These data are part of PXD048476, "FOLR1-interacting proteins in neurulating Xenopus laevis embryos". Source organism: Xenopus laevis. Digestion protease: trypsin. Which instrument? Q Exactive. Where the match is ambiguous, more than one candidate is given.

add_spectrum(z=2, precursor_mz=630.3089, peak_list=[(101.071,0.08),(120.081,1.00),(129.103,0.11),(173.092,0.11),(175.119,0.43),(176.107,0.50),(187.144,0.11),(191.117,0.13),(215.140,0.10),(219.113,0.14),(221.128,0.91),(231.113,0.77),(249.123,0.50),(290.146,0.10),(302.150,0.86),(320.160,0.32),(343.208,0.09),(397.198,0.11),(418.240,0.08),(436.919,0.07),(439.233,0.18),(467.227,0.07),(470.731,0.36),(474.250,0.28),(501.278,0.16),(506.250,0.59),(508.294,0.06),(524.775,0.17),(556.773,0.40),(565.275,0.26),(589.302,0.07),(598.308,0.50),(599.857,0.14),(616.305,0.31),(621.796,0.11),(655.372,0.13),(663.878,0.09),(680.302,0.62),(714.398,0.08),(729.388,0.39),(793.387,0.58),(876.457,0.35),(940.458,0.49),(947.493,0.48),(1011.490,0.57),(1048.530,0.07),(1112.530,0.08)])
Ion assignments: {"120.08": "imm(F)", "173.09": "TA internal", "175.12": "y1", "191.12": "AF-28 internal", "219.11": "AF internal", "221.13": "a2", "231.11": "b2-18", "249.12": "b2", "290.15": "y2", "302.15": "b3-18", "320.16": "b3", "397.20": "y6(2+)", "418.24": "y3", "439.23": "a4", "467.23": "b4", "470.73": "y7(2+)", "474.25": "y8-64(2+)", "501.28": "y4-64", "506.25": "y8(2+)", "524.78": "y9-64(2+)", "556.77": "y9(2+)", "565.28": "y4", "598.31": "prec-64(2+)", "616.31": "y5-64", "621.80": "prec-17(2+)", "680.30": "y5", "729.39": "y6-64", "793.39": "y6", "876.46": "y7-64", "940.46": "y7", "947.49": "y8-64", "1011.49": "y8", "1112.53": "y9"}
Peptide call: FTAFLDM[Oxidation]KDR
Assignment confidence: 99%
Mods: oxidation on M7 | Monoisotopic mass: 1258.6016 Da | Share of listed intensity explained: 88%